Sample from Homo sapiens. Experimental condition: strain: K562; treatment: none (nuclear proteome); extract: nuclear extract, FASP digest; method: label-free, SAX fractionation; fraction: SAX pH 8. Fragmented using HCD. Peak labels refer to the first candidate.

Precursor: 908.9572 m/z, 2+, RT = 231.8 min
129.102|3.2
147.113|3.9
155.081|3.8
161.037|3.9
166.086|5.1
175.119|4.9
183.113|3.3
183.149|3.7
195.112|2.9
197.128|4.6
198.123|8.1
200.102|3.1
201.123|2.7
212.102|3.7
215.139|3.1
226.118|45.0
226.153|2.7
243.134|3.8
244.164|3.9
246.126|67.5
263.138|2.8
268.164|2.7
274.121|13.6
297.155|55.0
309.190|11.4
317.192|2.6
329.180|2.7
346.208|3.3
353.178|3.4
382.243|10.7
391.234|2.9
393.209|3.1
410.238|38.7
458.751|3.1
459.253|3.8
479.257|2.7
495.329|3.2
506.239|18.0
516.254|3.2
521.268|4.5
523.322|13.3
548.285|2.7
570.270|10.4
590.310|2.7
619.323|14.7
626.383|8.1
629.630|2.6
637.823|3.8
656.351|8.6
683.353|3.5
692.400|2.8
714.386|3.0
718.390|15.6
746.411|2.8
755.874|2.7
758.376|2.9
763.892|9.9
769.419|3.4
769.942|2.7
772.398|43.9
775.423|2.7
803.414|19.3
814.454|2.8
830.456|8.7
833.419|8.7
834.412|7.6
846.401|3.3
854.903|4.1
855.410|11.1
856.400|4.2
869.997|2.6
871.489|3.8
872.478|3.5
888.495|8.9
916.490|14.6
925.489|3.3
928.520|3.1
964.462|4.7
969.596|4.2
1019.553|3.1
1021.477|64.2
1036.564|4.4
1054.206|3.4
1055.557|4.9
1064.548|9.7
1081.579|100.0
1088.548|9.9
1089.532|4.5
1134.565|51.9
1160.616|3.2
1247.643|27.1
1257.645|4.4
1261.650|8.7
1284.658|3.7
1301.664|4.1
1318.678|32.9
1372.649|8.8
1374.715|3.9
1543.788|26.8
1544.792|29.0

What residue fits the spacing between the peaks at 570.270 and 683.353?
The gap equals 113.083 and corresponds to leucine or isoleucine (L/I), which has a residue mass of 113.084.

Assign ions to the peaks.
{"y1-H2O": 129.102, "y1": 147.113, "internal PQ-CO": 198.123, "internal QA": 200.102, "y2-NH3": 201.123, "internal PQ": 226.118, "a2": 246.126, "b2": 274.121, "internal PQA": 297.155, "y3-NH3": 329.180, "y3": 346.208, "internal IPQA": 410.238, "y4": 506.239, "internal PQAIL": 523.322, "b5": 570.270, "y5": 619.323, "b6": 683.353, "y6": 718.390, "y14-NH3^2": 763.892, "y14^2": 772.398, "y7": 833.419, "y8": 964.462, "y9": 1021.477, "y10": 1134.565, "y11": 1247.643, "y12-NH3": 1301.664, "y12": 1318.678, "y14": 1543.788, "y14 13C": 1544.792}

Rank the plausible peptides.
1. C[Carbamidomethyl]IPQAILGMDVLC[Carbamidomethyl]QAK 99%

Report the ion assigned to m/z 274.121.
The ion observed at m/z 274.121 is b2. It represents the first 2 residues (CI), charge 1+.